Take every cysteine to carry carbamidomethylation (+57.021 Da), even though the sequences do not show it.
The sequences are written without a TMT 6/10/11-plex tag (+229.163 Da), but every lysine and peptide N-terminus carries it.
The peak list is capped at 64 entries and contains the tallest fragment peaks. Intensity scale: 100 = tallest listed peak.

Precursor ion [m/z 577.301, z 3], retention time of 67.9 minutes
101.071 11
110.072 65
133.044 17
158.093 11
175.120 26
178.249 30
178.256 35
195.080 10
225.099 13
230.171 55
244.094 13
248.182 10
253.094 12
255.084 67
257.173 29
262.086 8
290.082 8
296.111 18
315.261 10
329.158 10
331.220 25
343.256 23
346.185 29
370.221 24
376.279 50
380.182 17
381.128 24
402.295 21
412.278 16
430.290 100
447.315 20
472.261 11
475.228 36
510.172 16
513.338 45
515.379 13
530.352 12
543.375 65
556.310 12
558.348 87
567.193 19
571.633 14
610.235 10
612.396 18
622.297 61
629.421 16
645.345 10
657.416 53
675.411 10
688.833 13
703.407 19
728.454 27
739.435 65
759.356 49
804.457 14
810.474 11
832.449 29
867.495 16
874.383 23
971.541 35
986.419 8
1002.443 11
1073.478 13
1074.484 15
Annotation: y1 +R (175.120) | y3 +NG (346.185) | y4 +E (475.228) | y5 +F (622.297) | y6 +H (759.356) | y6(2+) (380.182) | y7 +D (874.383) | y8 +Q (1002.443) | y9 +A (1073.478) | b1 +L (343.256) | b2 +S (430.290) | b3 +Q (558.348) | b4 +V (657.416) | b5 +A (728.454) | b7 +QD (971.541) | y1-NH3 (158.093) | y3-NH3 (329.158) | b2-H2O (412.278) | a1 (315.261) | a2 (402.295) | a3 (530.352) | a4 (629.421) | int DH-CO (225.099) | int QD (244.094) | int DH (253.094) | Q immonium (101.071) | H immonium (110.072) | whole tag (230.171) | y9 isotope (1074.484)
Peptide call: LSQVAQDHFENGR
Match probability: 99%
Modified residues: only the fixed ones
Chemical formula: C71[13C]4H117N22[15N]O24
Calculated monoisotopic mass: 1728.8746 Da
Explained intensity: 52%
Cleavages seen: 11 of 12
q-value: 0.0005
Source protein: Cytoplasmic chaperone TorD family protein (Dhaf_4691, B8FXT7)
Protein's organism: Desulfitobacterium hafniense
Measured neutral mass: 1728.881 Da
Order not fixed by the main ion series: N11-G12

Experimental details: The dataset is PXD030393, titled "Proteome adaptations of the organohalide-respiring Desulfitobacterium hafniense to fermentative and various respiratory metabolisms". Organism: Desulfitobacterium hafniense DCB-2. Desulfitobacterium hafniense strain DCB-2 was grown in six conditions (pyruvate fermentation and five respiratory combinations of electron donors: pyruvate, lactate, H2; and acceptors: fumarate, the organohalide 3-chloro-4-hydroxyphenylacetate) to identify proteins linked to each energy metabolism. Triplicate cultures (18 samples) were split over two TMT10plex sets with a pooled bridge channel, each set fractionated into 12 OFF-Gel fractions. Sample conditions: strain: DCB-2; material: cells; extract: OFF-Gel peptide fraction; fraction: 03. The enzyme used for digestion was trypsin. How were the spectra acquired? On Orbitrap Fusion Lumos, using HCD.